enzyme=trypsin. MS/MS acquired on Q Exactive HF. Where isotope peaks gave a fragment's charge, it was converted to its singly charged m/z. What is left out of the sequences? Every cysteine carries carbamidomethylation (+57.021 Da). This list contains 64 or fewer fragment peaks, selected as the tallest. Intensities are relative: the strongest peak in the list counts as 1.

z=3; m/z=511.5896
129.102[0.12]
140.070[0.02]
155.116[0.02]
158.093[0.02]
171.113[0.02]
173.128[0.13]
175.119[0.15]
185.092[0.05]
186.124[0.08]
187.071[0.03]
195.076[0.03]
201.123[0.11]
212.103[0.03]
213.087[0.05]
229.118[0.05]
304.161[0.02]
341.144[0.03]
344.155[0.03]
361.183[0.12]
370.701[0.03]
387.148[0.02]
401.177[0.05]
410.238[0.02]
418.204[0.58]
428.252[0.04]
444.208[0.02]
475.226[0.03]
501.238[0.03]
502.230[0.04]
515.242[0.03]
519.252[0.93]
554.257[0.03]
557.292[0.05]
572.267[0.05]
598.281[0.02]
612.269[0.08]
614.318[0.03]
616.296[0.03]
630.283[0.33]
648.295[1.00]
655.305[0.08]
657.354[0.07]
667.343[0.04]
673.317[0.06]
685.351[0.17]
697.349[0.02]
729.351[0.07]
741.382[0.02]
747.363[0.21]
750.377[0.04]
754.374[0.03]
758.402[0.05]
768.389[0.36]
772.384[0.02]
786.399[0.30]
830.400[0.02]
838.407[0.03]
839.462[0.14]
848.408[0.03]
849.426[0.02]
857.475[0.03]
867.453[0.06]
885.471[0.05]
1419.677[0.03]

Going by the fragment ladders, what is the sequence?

The precursor at m/z 511.5896 with charge 3+ has a neutral mass of 1531.747 Da.

y series, read from the C-terminus, starting from water plus a proton (19.018):
y1 175.119: +156.101 = R
y2 304.161: +129.042 = E
y3 361.183: +57.022 = G
y4 418.204: +57.021 = G
y5 519.252: +101.048 = T
y6 648.295: +129.043 = E
y7 747.363: +99.068 = V
y8 848.408: +101.045 = T
y 1419.677: +571.269 = a gap that this step does not resolve
From the last y ion to the intact peptide (MH+): 113.08 = L/I

b series | from N-terminus | start H+ (1.007):
b2 171.113: +170.106 = perhaps A + V, or G + L/I (order unknown)
b4 428.252: +257.139 = perhaps E + K, or R + T (order unknown)
b5 557.292: +129.040 = E
b6 614.318: +57.026 = G
b7 685.351: +71.033 = A
b8 786.399: +101.048 = T
b9 885.471: +99.072 = V

Across the two ladders, b 171.113 to the complement of y 1419.677: 57.03 = G

The steps fix LG{257.139}EGATVETGGER, where a mass stands for residues that they leave open. L = Leu or Ile.

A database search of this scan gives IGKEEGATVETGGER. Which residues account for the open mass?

Gap 257.139 -> KE (257.138)
Calculated mass 1531.748 Da; observed 1531.747 Da.

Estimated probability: 0.99
Fragment assignments: 158.093 is y1-NH3, 171.113 is b2, 173.128 is internal-TV-CO, 175.119 is y1, 186.124 is internal-GK, 187.071 is internal-EG, 201.123 is internal-TV, 229.118 is internal-VE, 304.161 is y2, 344.155 is y3-NH3, 361.183 is y3, 387.148 is internal-EEGA, 401.177 is y4-NH3, 410.238 is b4-H2O, 418.204 is y4, 428.252 is b4, 444.208 is internal-GKEE, 501.238 is y5-H2O, 502.230 is y5-NH3, 519.252 is y5, 557.292 is b5, 614.318 is b6, 630.283 is y6-H2O, 648.295 is y6, 657.354 is a7, 667.343 is b7-H2O, 673.317 is y13-NH3^2, 685.351 is b7, 729.351 is y7-H2O, 747.363 is y7, 758.402 is a8, 768.389 is b8-H2O, 786.399 is b8, 830.400 is y8-H2O, 848.408 is y8, 857.475 is a9, 867.453 is b9-H2O, 885.471 is b9, 1419.677 is y14